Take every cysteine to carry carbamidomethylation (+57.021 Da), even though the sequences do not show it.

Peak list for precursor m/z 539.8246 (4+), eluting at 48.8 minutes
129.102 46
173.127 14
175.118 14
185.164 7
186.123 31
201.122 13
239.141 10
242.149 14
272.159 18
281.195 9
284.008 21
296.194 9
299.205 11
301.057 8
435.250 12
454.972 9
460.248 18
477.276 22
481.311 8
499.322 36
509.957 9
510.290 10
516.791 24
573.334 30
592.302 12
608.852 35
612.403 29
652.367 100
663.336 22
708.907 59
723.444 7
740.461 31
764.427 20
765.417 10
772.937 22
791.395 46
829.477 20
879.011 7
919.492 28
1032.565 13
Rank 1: GKITVLQLSALLKQADSSKR, very strong, 99%
Mods: none
Chemical formula: C94H170N28O29
Backbone bonds with an ion: 16 of 19
Protein match: E3 ubiquitin-protein ligase UBR4 (UBR4, Q5T4S7)
Residues whose order the peaks leave open: G1-K2, S17-K19
Ion assignments: TV-CO internal (173.127), y1 (175.118), b2 (186.123), TV internal (201.122), y4 2+ (239.141), LQ internal (242.149), LSA internal (272.159), b3-H2O (281.195), b3 (299.205), y12 3+ (435.250), y8 2+ (460.248), y4 (477.276), b5-H2O (481.311), b5 (499.322), y9 2+ (516.791), y10 2+ (573.334), y5 (592.302), y11 2+ (608.852), b6 (612.403), y12 2+ (652.367), y6 (663.336), y13 2+ (708.907), b7-NH3 (723.444), b7 (740.461), y14-NH3 2+ (764.427), y14 2+ (772.937), y7 (791.395), y15 2+ (829.477), y16 2+ (879.011), y8 (919.492), y9 (1032.565)

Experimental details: The sample comes from Homo sapiens. Enzyme used for proteolysis: trypsin. Fragmentation was carried out by HCD.